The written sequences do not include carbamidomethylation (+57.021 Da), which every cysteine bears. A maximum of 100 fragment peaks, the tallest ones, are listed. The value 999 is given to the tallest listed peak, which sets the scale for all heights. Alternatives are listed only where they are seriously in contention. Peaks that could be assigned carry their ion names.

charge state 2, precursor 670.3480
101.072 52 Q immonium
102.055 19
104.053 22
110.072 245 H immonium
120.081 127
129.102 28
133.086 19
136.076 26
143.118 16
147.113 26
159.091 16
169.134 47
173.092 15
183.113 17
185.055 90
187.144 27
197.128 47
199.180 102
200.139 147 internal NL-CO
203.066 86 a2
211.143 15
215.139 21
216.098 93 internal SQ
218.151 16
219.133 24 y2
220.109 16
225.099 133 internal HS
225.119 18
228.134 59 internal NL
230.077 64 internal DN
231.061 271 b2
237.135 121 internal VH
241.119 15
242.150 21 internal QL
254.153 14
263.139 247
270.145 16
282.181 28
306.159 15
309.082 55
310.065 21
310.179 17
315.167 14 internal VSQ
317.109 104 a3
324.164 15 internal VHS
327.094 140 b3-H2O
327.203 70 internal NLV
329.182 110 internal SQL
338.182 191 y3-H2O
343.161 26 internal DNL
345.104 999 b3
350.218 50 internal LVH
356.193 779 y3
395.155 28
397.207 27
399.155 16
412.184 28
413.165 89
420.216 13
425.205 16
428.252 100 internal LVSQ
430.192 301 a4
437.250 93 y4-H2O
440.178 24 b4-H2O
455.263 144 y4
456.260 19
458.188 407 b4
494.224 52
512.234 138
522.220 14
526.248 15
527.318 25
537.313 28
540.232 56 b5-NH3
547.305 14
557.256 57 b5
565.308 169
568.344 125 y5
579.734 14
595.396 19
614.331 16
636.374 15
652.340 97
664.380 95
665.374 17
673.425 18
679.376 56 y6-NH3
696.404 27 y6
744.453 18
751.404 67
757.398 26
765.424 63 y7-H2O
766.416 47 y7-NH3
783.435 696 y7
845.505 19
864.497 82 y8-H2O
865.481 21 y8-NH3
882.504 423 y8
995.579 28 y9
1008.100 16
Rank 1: DDNLVSQLVHSL
Confidence: high, 99%
Mods: none
Molecular formula: C57H94N16O21
Explained intensity: 74%
Cleavages seen: 9 of 11
Source protein: Nipped-B-like protein (NIPBL, Q6KC79)
Position in protein: 58-69
Stretches of unproven order: S11-L12

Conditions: organism=Homo sapiens. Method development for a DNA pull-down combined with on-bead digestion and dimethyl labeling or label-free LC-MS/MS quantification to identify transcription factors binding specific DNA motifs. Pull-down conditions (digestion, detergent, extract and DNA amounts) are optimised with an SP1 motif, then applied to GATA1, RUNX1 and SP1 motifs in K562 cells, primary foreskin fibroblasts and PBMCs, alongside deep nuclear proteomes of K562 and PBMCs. Sample conditions: material: peripheral blood mononuclear cell nuclear extract; treatment: none (nuclear proteome); extract: nuclear extract, FASP digest; method: label-free, SAX fractionation; fraction: SAX pH 5. Which fragmentation method? HCD.